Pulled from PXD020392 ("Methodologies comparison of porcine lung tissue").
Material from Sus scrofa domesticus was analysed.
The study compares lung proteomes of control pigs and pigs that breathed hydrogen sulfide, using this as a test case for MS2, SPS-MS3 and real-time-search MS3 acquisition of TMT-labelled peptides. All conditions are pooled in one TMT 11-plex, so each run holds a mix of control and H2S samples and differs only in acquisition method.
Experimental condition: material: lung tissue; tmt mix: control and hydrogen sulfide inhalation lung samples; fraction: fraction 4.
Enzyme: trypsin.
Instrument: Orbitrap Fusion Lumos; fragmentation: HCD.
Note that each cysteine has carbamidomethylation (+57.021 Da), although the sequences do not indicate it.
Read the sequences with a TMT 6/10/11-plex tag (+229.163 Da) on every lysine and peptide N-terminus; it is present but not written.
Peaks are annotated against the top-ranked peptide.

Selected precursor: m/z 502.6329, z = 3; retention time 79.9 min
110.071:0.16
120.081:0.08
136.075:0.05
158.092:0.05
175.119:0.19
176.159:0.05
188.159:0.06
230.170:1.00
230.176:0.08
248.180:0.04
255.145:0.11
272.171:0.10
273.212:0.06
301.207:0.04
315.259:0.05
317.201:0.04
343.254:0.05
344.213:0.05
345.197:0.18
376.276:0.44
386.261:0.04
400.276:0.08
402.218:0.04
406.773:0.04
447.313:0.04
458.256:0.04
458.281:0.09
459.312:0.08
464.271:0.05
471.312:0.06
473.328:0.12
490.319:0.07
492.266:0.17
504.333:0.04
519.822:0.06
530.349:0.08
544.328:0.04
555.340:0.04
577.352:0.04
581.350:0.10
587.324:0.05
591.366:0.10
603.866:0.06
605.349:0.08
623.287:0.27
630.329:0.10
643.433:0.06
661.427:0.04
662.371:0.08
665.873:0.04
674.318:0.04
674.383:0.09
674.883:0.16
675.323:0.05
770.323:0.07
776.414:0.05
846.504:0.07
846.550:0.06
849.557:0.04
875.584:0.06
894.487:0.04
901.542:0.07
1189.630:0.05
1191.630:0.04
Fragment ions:
175.119: y1+ +R
272.171: y2+ +P
901.542: y6+
581.350: y8++ +FL
345.197: b1+ +D
492.266: b2+ +F
605.349: b3+ +L
662.371: b4+ +G
776.414: b5+ +N
158.092: y1-NH3+
255.145: y2-NH3+
317.201: a1+
464.271: a2+
577.352: a3+
120.081: imm. F
230.170: whole tag
Potential peptides:
1. DFLGNTKPR 0.99
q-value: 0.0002
Neutral mass: 1504.877 Da